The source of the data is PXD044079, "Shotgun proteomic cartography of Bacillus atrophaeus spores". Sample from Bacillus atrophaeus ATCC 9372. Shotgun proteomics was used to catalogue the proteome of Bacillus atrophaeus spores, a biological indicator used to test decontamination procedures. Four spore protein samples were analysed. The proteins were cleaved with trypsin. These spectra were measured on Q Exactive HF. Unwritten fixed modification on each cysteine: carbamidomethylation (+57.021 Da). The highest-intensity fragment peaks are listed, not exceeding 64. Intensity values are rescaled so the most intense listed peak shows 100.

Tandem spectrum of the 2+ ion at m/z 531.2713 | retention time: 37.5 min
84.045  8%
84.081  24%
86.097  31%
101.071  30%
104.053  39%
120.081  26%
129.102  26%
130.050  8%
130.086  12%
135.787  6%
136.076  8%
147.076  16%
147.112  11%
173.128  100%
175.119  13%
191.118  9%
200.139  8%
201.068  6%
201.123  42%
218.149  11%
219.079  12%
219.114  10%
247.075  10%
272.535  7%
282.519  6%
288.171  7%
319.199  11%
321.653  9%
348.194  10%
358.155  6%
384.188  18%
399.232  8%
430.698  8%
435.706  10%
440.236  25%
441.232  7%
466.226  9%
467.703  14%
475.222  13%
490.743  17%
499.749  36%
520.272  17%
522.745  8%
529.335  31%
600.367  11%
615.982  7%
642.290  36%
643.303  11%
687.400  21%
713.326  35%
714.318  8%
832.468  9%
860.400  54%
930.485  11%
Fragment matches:
m/z 84.045: imm. Q-NH3
m/z 84.081: imm. K-NH3
m/z 86.097: imm. L/I
m/z 101.071: imm. Q
m/z 104.053: imm. M
m/z 129.102: y1-H2O
m/z 130.086: y1-NH3
m/z 147.112: y1
m/z 200.139: y2-H2O
m/z 201.123: y2-NH3
m/z 218.149: y2
m/z 219.079: a2
m/z 247.075: b2
m/z 319.199: y3
m/z 384.188: QSAP internal
m/z 399.232: y8-H2O++
m/z 529.335: y5
m/z 600.367: y6
m/z 687.400: y7
m/z 930.485: y9
Proposed sequence: MDQSAPLTAK (confidence 90%)
Modifications: none
Molecular formula: C44H76N12O16S
Mass error: +5.4 ppm
Cleavages seen: 8 of 9
From protein: Ribosomal RNA small subunit methyltransferase H (mraW, A0ABM5LVV4)
Precursor neutral mass: 1060.528 Da
Residues the ladder does not order: P6-L7